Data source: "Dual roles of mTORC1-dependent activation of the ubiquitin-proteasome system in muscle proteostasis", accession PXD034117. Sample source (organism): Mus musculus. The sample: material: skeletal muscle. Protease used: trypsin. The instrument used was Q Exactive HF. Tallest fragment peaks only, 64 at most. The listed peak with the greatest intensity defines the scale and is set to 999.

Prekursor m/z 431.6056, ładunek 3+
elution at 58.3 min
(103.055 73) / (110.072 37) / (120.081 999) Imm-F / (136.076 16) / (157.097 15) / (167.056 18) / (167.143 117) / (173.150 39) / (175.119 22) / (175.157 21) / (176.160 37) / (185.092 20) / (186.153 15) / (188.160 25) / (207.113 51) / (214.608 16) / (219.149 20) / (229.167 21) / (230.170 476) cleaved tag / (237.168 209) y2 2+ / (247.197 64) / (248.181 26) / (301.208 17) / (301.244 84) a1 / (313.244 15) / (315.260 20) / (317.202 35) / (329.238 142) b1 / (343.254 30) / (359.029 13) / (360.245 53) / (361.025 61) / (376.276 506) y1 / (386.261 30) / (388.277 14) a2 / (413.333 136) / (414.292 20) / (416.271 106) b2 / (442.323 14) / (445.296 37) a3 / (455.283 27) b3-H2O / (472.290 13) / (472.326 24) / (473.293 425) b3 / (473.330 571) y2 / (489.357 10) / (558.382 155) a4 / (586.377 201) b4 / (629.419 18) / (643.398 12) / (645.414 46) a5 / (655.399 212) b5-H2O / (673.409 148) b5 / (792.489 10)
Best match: [TMT6plex]-VSGISFPK[TMT6plex], confident, 99%
Mods: a TMT 6/10/11-plex tag on the N-terminus and a TMT 6/10/11-plex tag on K8
Bonds covered: 7 of 7
From protein: Threonine--tRNA ligase, mitochondrial (Tars2, Q3UQ84)
Taxon: Mus musculus
Residues whose order the peaks leave open: none